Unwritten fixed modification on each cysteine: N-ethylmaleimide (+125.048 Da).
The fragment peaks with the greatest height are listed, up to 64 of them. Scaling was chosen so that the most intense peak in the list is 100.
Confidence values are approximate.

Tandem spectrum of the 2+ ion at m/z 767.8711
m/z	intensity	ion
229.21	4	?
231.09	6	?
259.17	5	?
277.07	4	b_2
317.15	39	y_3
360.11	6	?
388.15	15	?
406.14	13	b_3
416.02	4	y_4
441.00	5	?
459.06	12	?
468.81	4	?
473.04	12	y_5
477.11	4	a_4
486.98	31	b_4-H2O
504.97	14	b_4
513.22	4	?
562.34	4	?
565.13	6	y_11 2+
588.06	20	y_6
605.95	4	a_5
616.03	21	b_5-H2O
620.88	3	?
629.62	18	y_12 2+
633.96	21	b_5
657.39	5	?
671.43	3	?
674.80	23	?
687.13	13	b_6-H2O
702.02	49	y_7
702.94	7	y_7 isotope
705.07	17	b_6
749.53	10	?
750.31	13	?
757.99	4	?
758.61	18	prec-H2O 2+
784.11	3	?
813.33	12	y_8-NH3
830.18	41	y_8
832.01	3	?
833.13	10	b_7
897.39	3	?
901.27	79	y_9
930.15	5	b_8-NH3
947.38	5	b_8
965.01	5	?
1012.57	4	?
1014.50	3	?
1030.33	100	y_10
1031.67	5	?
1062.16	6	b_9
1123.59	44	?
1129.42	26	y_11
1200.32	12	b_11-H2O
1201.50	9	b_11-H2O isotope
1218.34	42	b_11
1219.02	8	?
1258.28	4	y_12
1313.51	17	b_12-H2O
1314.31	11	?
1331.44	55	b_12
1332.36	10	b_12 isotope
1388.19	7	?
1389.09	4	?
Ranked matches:
- EFEVEAQNDGVIGK, probability 99%
Molecular formula: C66H103N17O25
Precursor error: -2.2 ppm
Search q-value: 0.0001
Observed mass: 1533.728 Da
Residues the ladder does not order: E1-F2, G13-K14

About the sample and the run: Proteins were cut into peptides with trypsin. Data were collected with CID fragmentation on Orbitrap Fusion Lumos. Low-resolution MS/MS; allow 0.5 m/z on fragment masses.